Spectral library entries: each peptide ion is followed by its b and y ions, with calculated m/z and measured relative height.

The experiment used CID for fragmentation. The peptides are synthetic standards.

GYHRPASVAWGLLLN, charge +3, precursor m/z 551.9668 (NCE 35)
246.145  7 (y2)
306.156  1 (b5++)
358.151  1 (b3)
359.229  4 (y3)
434.725  1 (b8++)
470.243  16 (b9++)
472.313  1 (y4)
514.252  1 (b4)
529.334  2 (y5)
563.283  3 (b10++)
591.794  2 (b11++)
611.305  1 (b5)
648.336  32 (b12++)
648.875  32 (y12++)
704.878  100 (b13++)
715.414  1 (y6)
786.451  1 (y7)
798.936  1 (y14++)
868.442  1 (b8)
885.519  1 (y8)
939.480  1 (b9)
972.551  1 (y9)
1125.559  1 (b10)
1296.742  1 (y12)

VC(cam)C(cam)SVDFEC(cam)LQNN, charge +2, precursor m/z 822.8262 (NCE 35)
247.104  5 (y2)
375.162  6 (y3)
420.137  4 (b3)
488.246  10 (y4)
507.169  6 (b4)
606.237  57 (b5)
648.277  92 (y5)
721.264  60 (b6)
777.320  100 (y6)
868.333  58 (b7)
924.388  40 (y7)
997.375  76 (b8)
1039.415  91 (y8)
1138.483  6 (y9)
1225.515  2 (y10)
1270.490  32 (b10)
1398.549  34 (b11)
1512.592  3 (b12)

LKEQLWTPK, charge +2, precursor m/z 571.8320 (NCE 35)
242.186  16 (b2)
244.166  14 (y2)
250.147  1 (b4++)
266.150  1 (y4++)
345.213  29 (y3)
371.229  10 (b3)
450.253  1 (b7++)
451.243  2 (y7++)
499.287  6 (b4)
515.290  43 (y8++)
531.293  16 (y4)
612.372  9 (b5)
644.377  11 (y5)
772.435  22 (y6)
798.451  25 (b6)
899.499  29 (b7)
901.478  100 (y7)
996.551  5 (b8)
1029.573  1 (y8)

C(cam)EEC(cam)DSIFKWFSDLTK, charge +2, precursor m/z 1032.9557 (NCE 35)
290.081  1 (b2)
361.245  14 (y3)
419.123  13 (b3)
476.271  9 (y4)
563.304  18 (y5)
579.154  4 (b4)
585.234  1 (b9++)
586.311  2 (y9++)
642.853  2 (y10++)
678.273  3 (b10++)
694.181  19 (b5)
710.372  30 (y6)
743.882  1 (y12++)
751.808  5 (b11++)
781.213  6 (b6)
795.324  1 (b12++)
823.898  16 (y13++)
852.837  6 (b13++)
888.419  38 (y14++)
894.297  9 (b7)
896.451  85 (y7)
909.379  5 (b14++)
952.940  5 (y15++)
959.903  5 (b15++)
1024.546  100 (y8)
1041.365  5 (b8)
1169.460  6 (b9)
1171.615  62 (y9)
1284.699  13 (y10)
1355.539  19 (b10)
1371.731  55 (y11)
1486.758  11 (y12)
1502.608  13 (b11)
1589.640  3 (b12)
1646.788  8 (y13)
1704.667  27 (b13)
1775.831  5 (y14)
1817.751  9 (b14)
1904.874  1 (y15)
1918.799  3 (b15)

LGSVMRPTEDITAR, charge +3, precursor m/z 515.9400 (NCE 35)
171.113  4 (b2)
174.106  1 (y3++)
175.119  1 (y1)
230.648  1 (y4++)
246.156  1 (y2)
258.145  3 (b3)
288.161  2 (y5++)
322.681  1 (b6++)
347.204  10 (y3)
352.682  1 (y6++)
357.213  4 (b4)
371.207  1 (b7++)
403.206  1 (y7++)
421.731  1 (b8++)
451.733  3 (y8++)
460.288  7 (y4)
486.253  4 (b9++)
488.254  7 (b5)
529.783  16 (y9++)
543.766  2 (b10++)
575.315  7 (y5)
595.303  100 (y10++)
600.308  4 (b11++)
644.355  2 (b6)
644.838  23 (y11++)
686.350  1 (b13++)
688.354  74 (y12++)
704.357  1 (y6)
716.864  52 (y13++)
741.408  1 (b7)
805.405  1 (y7)
842.455  1 (b8)
902.458  2 (y8)
971.498  1 (b9)
1058.559  1 (y9)
1086.525  1 (b10)

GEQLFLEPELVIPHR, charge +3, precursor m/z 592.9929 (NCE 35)
175.119  1 (y1)
187.071  5 (b2)
205.119  1 (y3++)
261.661  2 (y4++)
311.195  1 (y5++)
312.178  1 (y2)
315.130  23 (b3)
367.737  1 (y6++)
409.231  24 (y3)
428.214  24 (b4)
522.315  11 (y4)
575.282  29 (b5)
601.848  30 (y10++)
621.383  6 (y5)
675.382  87 (y11++)
688.366  16 (b6)
731.924  100 (y12++)
734.467  4 (y6)
795.954  65 (y13++)
817.409  4 (b7)
860.475  1 (y14++)
863.510  1 (y7)
914.462  1 (b8)
960.562  7 (y8)
1043.504  1 (b9)
1089.605  1 (y9)
1156.589  1 (b10)
1202.689  1 (y10)
1255.657  2 (b11)
1349.758  1 (y11)
1368.741  1 (b12)

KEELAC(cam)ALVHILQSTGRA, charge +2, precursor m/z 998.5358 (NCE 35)
303.178  1 (y3)
387.187  1 (b3)
404.225  1 (y4)
491.257  4 (y5)
500.271  3 (b4)
541.309  1 (y10++)
571.309  5 (b5)
576.298  1 (b10++)
619.316  7 (y6)
633.370  2 (y12++)
689.382  1 (b12++)
713.385  1 (y13++)
731.339  3 (b6)
732.400  20 (y7)
748.904  1 (y14++)
753.411  2 (b13++)
802.376  5 (b7)
805.446  4 (y15++)
845.484  14 (y8)
847.451  2 (b15++)
869.967  11 (y16++)
915.460  9 (b8)
934.488  11 (y17++)
954.012  100 (b17++)
982.543  35 (y9)
1014.529  9 (b9)
1081.611  20 (y10)
1151.588  9 (b10)
1194.695  11 (y11)
1264.672  14 (b11)
1265.732  15 (y12)
1377.756  8 (b12)
1425.763  13 (y13)
1496.800  7 (y14)
1505.814  4 (b13)
1592.846  1 (b14)
1609.884  2 (y15)
1693.894  1 (b15)
1738.927  1 (y16)
1750.916  1 (b16)
1867.969  1 (y17)